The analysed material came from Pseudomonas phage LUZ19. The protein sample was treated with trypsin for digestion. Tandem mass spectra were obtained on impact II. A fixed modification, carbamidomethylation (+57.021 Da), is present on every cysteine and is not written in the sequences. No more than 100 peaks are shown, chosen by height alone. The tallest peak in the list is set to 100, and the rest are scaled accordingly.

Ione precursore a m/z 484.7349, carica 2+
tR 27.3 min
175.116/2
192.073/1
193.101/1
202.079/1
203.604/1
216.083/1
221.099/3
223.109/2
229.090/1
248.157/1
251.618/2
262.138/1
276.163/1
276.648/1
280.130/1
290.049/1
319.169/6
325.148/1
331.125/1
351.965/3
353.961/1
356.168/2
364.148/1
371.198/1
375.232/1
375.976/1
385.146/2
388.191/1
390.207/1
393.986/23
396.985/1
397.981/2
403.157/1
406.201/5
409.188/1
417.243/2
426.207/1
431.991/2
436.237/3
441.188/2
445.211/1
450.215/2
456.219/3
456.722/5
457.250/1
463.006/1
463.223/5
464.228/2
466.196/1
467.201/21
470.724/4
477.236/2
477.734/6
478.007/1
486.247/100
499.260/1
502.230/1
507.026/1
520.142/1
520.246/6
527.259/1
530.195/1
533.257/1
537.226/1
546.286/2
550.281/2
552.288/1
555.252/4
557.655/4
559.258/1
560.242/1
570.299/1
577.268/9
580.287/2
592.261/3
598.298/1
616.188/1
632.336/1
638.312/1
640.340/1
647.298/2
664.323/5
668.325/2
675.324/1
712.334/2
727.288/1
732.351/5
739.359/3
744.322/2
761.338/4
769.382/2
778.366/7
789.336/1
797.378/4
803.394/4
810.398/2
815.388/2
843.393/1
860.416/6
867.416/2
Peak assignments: y5 638.312; y6 739.359; y7 810.398; y8 867.416
What it could be:
1. TGATNDYVK [high, 90%]
Calculated monoisotopic mass: 967.4611 Da; Precursor mass error: -6.0 ppm; Bond coverage: 4 of 8; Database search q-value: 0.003; From protein: Major capsid protein (gp32, A9J7B7); Residues: 222-230; Organism: Pseudomonas phage; Order not fixed by the main ion series: N5-K9